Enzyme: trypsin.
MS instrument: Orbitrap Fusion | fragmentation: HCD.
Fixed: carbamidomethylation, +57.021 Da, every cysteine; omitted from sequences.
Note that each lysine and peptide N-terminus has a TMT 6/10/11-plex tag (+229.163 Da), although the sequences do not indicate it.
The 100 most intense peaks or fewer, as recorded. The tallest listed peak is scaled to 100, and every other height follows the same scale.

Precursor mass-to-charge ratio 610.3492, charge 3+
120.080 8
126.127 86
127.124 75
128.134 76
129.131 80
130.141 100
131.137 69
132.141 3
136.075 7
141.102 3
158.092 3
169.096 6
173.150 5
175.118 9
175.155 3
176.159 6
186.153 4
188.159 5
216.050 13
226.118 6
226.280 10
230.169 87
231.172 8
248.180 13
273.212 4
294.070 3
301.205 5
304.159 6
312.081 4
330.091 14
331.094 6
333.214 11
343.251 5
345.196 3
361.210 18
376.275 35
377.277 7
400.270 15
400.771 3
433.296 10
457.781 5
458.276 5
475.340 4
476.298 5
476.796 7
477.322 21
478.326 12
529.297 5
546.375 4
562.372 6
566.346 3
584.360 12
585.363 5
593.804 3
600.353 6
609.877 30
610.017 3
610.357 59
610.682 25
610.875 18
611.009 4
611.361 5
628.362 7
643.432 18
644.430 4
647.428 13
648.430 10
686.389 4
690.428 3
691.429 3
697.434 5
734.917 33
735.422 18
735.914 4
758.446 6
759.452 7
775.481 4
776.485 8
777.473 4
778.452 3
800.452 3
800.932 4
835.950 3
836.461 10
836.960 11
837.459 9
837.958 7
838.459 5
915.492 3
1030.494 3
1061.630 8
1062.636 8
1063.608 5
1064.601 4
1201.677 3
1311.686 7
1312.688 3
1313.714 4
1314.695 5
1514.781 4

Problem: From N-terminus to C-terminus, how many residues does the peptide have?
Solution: Its length is 13 residues.

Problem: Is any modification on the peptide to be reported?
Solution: No, none.

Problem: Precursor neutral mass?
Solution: Take the m/z, subtract 1.00728, multiply what remains by 3, and you get 1828.026 Da.

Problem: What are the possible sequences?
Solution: MPAVGTEDRPLGK 99%

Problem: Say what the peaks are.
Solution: 126.13 (reporter ion), 127.12 (reporter ion), 128.13 (reporter ion), 129.13 (reporter ion), 130.14 (reporter ion), 131.14 (reporter ion), 132.14 (reporter ion isotope), 230.17 (whole tag), 231.17 (whole tag isotope), 333.21 (a1+), 361.21 (b1+), 376.28 (y1+), 377.28 (y1+ isotope), 400.27 (y5++), 400.77 (y5++ isotope), 433.30 (y2+), 457.78 (y6++), 529.30 (b3+), 546.38 (y3+), 593.80 (b9++), 628.36 (b4+), 643.43 (y4+), 644.43 (y4+ isotope), 686.39 (y11++), 734.92 (y12++), 735.42 (y12++ isotope), 915.49 (b7+), 1030.49 (b8+), 1201.68 (y9+)

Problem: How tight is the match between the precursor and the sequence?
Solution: theoretical_mz=610.3500; error=-1.4 ppm.

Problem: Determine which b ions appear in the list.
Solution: b1, b3, b4, b7, b8 and b9.

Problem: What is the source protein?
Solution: Mediator of RNA polymerase II transcription subunit 13-like (MED13L, Q71F56), residues 834 to 846.